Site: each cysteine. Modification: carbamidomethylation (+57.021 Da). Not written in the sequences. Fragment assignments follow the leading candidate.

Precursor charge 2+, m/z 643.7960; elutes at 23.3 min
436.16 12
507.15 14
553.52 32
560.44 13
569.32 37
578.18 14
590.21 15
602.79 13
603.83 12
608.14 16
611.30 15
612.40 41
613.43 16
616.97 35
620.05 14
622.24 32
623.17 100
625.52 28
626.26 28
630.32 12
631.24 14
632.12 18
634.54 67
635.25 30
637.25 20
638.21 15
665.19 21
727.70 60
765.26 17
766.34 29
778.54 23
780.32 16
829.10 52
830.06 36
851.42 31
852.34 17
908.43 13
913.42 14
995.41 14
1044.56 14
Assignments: 436.16: y4, 507.15: y5 +A, 608.14: y6 +T, 665.19: y7 +G, 778.54: y8 +L, 622.24: b6, 780.32: b8 +GT, 851.42: b9 +A, 908.43: b10 +G, 995.41: b11 +S, 590.21: y6-H2O, 634.54: precursor-H2O++, 852.34: b9 isotope
Candidates, best first:
  AHGQDLGTAGSCL - high, 99%
PTMs: only the fixed ones
Formula: C51H83N17O20S
Calculated monoisotopic mass: 1285.5721 Da
Precursor mass error: +4.2 ppm
Share of listed intensity explained: 29%
Bond coverage: 7 of 12
Neutral mass: 1285.577 Da

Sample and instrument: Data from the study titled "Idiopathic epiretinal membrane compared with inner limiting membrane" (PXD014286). The sample originates from Homo sapiens. Recorded for this sample: material: epiretinal membrane; clinical group: idiopathic epiretinal membrane. For digestion, trypsin was used. Run on Orbitrap Fusion, fragmented with CID. Expect fragment mass errors of up to 0.5 m/z.